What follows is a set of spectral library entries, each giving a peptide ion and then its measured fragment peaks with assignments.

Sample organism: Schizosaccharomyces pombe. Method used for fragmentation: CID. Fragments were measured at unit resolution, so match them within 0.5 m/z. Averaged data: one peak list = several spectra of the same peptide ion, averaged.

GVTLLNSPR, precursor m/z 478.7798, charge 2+
157.00 5
175.10 6 y1
187.10 5
215.10 7
240.10 8 b3-H2O
255.20 9 y2-NH3
258.10 13 b3
272.20 27 y2
279.10 6
324.50 4
325.20 16
341.30 6
343.30 4
353.10 30 b4-H2O
354.20 4 b4-H2O isotope
359.20 39 y3
360.20 4 y3 isotope
367.20 6
371.10 17 b4
382.50 7
383.00 12
391.90 38 y7-H2O++
397.60 5
400.80 54 y7++
420.40 5
421.30 8
425.50 5
426.40 5
437.50 7
438.20 19
439.20 10
442.40 5
443.10 9
446.60 6
447.50 6
449.80 4
452.10 8
455.30 18
456.40 13
473.30 15 y4
484.30 6 b5
551.60 5
563.20 6
568.40 16
569.30 21 y5-NH3
570.30 4
580.30 6 b6-H2O
581.30 9 b6-NH3
586.30 100 y5
587.30 16 y5 isotope
598.30 14 b6
599.40 6 b6 isotope
624.40 6
649.40 4
667.20 9
668.40 8
682.50 6
685.30 11 b7
699.50 24 y6
700.40 5 y6 isotope
782.50 5
783.40 8 y7-NH3
800.40 25 y7
801.60 4 y7 isotope
Confidence in the match: high

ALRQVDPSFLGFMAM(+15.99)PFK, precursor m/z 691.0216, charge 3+
391.40 28
498.90 19
508.00 45 b9++
515.30 10
529.60 12 y9++
538.20 44 y4
539.30 12 y4 isotope
555.50 10
564.50 86 b10++
584.10 15
592.70 45 b11++
593.60 24
602.80 10 y10++
603.40 14
609.30 55 y5
610.30 17 y5 isotope
617.00 14
618.10 19
619.20 12
624.00 11
652.60 23
653.70 12
654.40 12
657.50 17
658.30 10
659.90 12
666.50 26
732.20 53 b13++
733.10 12
734.30 10
740.30 46 y6
741.50 20
753.60 13
758.80 15
767.60 81 b14++
768.50 24
773.60 15
782.70 14
785.60 20
786.70 37
791.80 10
794.60 13
814.90 20
827.10 14
828.10 10
832.10 15
841.20 86 b15++
842.10 24
851.80 15
859.80 16
871.90 18
883.40 14
887.50 39 y7
888.50 20 y7 isotope
935.30 20
936.60 10
944.40 100 y8
945.50 51 y8 isotope
946.60 16
963.30 60 b17++
964.10 21
978.20 10
1014.60 23 b9
1015.60 11 b9 isotope
Confidence in the match: high

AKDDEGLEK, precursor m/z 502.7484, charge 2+
147.20 2 y1
175.20 2
200.20 10 b2
215.20 4
221.10 3
240.00 3
243.10 7
244.30 3
257.20 3
258.20 4 y2-H2O
260.30 4
276.10 5 y2
281.00 46
293.40 2
298.00 2
298.80 10
315.30 5 b3
317.20 2
326.20 2
341.10 4
356.20 4
357.20 3
370.20 3
387.30 4
388.20 7
397.20 3
415.10 14
427.20 3
430.20 14 b4
431.20 3 b4 isotope
439.20 2
441.30 3
443.30 2
444.90 2
446.30 8 y4
450.80 26
458.10 2
459.10 5
466.30 4
467.30 25 y8++
467.60 19
469.10 2
470.30 2
471.20 4
476.90 3
484.30 24
485.20 35
486.30 14
490.40 2
493.70 25 prec-H2O++
494.30 17
542.30 2 b5-NH3
559.30 5 b5
575.30 20 y5
690.30 17 y6
729.40 4 b7
730.50 2 b7 isotope
775.50 2
805.30 100 y7
806.40 31 y7 isotope
840.50 3
858.40 11 b8
859.50 6 b8 isotope
900.20 2
Confidence in the match: high

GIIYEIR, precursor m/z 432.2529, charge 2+
143.10 7 a2
171.20 17 b2
175.00 7
239.10 11
249.20 6
259.30 5
277.20 10
278.10 7
284.20 17 b3
288.00 7
293.40 11
303.10 5
340.80 9
343.00 11
344.10 24
345.20 5
347.20 58 y5++
359.30 6
361.50 8
364.70 4
376.30 5
384.20 7
389.40 5
391.20 10
394.30 7
396.30 8
402.00 6
405.60 15
410.10 8
414.10 25
415.20 19
416.60 8
417.30 21 y3
420.00 9
420.80 11
423.00 43 prec-H2O++
423.80 7
425.80 14
447.30 6 b4
504.80 6
509.10 16
509.90 7
514.60 7
516.20 5
517.00 5
532.40 14
540.40 5
545.40 5
555.50 21
556.40 6
557.80 4
566.60 15
567.20 6
570.30 7
571.30 6
576.20 8
580.40 95 y4
585.60 10
586.40 13
587.60 5
588.40 7
665.10 5
689.30 7
693.40 100 y5
Confidence in the match: fairly high

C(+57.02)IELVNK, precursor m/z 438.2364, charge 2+
129.00 4
147.10 4 y1
161.00 5
185.10 4
215.20 5
226.10 8
228.10 11
229.10 10
243.10 5 y2-H2O
244.10 5 y2-NH3
246.10 54 a2
247.10 4
256.10 5 b2-H2O
257.00 3
261.20 15 y2
274.00 16 b2
323.90 3
325.10 4
344.40 4
360.20 13 y3
361.20 4 y3 isotope
375.20 4 a3
385.00 9 b3-H2O
386.10 5
388.20 6
394.40 16
395.00 4
396.40 4
397.60 6
401.50 3
402.50 5
403.30 11 b3
404.00 4
405.30 4
407.20 5
410.70 6
411.50 8
473.30 21 y4
474.40 5 y4 isotope
482.10 5
485.50 6
498.20 6 b4-H2O
499.20 5
505.70 4
516.20 7 b4
527.70 7
535.10 4
544.40 8
575.40 6
576.30 3
584.30 11 y5-H2O
585.30 5
597.20 5 b5-H2O
598.40 3
602.30 100 y5
603.40 22 y5 isotope
604.40 5
615.20 7 b5
619.40 3
632.00 8
633.30 4
648.40 9
690.40 8
711.30 3 b6-H2O
Confidence in the match: high